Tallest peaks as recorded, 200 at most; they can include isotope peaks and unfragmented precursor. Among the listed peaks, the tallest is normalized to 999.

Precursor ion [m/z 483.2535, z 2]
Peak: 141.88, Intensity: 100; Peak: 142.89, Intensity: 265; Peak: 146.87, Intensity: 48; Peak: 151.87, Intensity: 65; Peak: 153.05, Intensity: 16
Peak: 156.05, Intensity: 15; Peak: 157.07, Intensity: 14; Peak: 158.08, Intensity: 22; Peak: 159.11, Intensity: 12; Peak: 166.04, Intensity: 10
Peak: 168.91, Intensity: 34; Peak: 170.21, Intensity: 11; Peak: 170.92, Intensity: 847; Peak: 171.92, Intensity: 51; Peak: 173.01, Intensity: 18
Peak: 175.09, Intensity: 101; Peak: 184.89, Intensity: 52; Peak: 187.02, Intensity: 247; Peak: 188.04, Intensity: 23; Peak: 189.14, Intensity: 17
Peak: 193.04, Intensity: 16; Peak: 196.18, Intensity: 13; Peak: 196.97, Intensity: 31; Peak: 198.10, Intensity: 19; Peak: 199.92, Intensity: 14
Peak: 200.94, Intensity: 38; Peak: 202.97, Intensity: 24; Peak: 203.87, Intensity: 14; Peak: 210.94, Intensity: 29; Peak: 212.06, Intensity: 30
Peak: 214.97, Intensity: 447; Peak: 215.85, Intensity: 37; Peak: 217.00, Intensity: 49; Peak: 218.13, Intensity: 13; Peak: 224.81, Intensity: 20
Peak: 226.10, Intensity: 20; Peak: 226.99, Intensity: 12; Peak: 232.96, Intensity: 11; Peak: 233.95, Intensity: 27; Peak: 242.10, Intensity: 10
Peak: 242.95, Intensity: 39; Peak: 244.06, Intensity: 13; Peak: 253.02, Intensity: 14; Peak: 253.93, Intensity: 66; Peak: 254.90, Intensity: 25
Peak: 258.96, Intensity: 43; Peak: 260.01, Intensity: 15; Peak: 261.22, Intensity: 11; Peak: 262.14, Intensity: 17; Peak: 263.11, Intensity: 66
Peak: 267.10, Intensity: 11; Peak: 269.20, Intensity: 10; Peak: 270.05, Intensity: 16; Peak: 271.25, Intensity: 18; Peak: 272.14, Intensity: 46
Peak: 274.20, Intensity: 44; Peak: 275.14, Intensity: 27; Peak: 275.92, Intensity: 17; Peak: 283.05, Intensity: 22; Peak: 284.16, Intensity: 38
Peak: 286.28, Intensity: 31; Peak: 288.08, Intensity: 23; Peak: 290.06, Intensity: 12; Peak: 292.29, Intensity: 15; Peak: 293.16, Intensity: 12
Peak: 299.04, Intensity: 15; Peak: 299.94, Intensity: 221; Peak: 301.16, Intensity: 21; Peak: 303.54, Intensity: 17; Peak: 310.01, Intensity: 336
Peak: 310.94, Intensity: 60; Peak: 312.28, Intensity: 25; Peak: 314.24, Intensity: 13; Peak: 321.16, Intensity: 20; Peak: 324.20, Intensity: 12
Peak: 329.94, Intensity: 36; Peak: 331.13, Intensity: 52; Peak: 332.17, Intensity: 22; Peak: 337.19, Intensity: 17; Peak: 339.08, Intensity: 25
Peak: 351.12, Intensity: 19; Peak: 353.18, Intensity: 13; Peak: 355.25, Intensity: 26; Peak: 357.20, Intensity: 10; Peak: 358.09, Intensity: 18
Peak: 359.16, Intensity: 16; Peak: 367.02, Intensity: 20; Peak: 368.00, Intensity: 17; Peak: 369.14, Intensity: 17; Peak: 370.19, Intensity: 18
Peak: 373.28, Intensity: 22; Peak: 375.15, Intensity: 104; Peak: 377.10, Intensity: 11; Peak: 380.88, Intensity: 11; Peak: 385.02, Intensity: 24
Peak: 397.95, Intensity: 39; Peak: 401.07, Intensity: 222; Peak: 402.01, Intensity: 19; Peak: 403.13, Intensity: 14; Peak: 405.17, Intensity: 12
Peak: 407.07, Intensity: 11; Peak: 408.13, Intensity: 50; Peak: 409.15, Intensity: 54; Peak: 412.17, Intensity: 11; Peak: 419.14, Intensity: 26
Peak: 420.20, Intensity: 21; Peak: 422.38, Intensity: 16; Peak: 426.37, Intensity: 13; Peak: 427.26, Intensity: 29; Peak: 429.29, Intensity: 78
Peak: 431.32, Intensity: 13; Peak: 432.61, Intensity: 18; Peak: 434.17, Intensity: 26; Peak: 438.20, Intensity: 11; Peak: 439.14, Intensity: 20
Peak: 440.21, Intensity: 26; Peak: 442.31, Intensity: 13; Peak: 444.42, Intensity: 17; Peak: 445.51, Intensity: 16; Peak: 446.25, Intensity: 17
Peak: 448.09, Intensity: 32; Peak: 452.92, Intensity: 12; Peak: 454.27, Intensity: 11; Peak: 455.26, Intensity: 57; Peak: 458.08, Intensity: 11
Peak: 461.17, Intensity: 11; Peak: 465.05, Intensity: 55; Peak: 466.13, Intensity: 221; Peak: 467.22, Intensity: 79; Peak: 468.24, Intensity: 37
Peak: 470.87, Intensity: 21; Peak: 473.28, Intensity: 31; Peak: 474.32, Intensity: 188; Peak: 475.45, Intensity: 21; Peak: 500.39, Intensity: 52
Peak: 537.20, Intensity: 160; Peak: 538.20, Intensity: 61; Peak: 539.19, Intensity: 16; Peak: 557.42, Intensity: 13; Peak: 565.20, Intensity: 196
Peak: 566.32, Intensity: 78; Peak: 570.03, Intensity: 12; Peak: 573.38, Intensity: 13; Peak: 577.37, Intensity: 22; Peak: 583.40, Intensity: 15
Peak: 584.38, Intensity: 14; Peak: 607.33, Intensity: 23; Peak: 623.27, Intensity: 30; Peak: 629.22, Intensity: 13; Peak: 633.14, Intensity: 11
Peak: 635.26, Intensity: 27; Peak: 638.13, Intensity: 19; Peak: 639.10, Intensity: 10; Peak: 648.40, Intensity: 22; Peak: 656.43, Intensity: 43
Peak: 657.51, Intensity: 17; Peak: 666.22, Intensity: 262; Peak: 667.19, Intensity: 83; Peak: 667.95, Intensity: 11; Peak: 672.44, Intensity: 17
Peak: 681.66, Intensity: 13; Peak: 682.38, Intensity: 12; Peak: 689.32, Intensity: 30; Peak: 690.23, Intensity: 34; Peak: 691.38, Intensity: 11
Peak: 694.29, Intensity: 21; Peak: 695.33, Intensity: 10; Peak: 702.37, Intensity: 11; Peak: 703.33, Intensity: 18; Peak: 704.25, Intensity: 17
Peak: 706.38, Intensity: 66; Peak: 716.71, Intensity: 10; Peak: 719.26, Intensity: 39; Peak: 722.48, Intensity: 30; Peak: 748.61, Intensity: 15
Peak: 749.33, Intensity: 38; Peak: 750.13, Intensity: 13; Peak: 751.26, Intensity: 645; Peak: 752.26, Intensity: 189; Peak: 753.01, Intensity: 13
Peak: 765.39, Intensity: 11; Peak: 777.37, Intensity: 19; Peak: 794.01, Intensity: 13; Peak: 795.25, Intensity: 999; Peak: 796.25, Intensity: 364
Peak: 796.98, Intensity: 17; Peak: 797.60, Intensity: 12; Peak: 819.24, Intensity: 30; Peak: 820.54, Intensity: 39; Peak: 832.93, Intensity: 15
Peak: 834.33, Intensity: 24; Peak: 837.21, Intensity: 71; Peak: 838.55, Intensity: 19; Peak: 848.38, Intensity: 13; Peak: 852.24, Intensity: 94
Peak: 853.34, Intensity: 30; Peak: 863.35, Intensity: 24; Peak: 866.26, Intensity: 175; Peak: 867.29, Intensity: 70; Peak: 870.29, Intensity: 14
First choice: VAEEAGVYK (very high)
Modified residues: none
Formula: C43H68N10O15
Theoretical neutral mass: 964.4866 Da
Error: +6.1 ppm
Explained intensity: 43%
Backbone bonds with an ion: 8 of 8
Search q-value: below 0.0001
From protein: Formate channel FocA (focA, P0AC25)
Protein positions: 18-26
Order not fixed by the main ion series: none
Matched peaks:
142.89	a2
170.92	b2
299.94	b3
310.01	y2
401.07	a4
409.15	y3
466.13	y4
467.22	y4+i
474.32	precursor-H2O^2
537.20	y5
538.20	y5+i
666.22	y6
667.19	y6+i
795.25	y7
796.25	y7+i
819.24	b8
866.26	y8
867.29	y8+i

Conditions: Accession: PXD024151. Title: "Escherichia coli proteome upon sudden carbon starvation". The sample analysed here came from Escherichia coli. Experimental condition: material: cells. The enzyme used for digestion was trypsin. Mass spectrometer: LTQ Orbitrap Elite. Fragmentation method: CID. Fragment masses are of low resolution, good to about 0.5 m/z.